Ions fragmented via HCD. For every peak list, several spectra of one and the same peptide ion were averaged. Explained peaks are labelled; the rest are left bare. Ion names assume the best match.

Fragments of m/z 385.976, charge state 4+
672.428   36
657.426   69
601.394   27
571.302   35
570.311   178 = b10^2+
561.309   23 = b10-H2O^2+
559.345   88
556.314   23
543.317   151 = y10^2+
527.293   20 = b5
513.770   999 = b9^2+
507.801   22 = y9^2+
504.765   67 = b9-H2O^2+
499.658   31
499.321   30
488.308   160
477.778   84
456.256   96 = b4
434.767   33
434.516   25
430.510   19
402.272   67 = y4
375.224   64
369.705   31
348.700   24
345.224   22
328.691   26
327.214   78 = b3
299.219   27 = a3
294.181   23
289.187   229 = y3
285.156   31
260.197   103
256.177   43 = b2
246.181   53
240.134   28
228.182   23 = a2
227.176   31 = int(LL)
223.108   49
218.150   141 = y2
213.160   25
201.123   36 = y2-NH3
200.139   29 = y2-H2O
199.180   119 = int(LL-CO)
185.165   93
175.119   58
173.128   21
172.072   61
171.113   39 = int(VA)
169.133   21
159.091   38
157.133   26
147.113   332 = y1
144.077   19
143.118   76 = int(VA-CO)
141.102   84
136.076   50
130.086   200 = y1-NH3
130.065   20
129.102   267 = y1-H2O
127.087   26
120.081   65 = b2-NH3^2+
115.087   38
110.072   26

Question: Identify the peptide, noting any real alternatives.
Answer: RVAEALRDDLLAAK
Est. probability: 99%